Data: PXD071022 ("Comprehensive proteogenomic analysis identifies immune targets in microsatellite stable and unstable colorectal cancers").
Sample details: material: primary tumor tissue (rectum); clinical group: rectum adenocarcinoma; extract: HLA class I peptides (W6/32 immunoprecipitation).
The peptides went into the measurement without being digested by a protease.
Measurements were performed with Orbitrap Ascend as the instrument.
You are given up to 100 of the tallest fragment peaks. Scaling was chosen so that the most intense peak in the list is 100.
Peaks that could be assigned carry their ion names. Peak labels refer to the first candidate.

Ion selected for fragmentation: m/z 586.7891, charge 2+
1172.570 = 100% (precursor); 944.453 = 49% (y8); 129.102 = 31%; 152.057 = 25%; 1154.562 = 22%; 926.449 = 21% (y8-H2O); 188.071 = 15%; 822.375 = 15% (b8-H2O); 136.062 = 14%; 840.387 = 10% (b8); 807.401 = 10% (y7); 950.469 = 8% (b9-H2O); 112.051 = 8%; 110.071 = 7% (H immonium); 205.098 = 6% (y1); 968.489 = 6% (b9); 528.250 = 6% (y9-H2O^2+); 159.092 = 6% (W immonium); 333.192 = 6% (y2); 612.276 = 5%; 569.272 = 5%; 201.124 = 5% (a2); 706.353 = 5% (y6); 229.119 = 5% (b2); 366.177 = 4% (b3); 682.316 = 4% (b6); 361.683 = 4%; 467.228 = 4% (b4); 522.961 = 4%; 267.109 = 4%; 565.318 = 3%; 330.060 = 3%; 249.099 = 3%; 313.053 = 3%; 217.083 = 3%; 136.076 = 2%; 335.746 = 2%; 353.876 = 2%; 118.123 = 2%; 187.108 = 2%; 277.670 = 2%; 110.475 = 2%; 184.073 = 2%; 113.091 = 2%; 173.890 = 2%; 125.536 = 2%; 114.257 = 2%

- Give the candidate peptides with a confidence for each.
  VEHTNTGTKW
ID confidence: high, 99%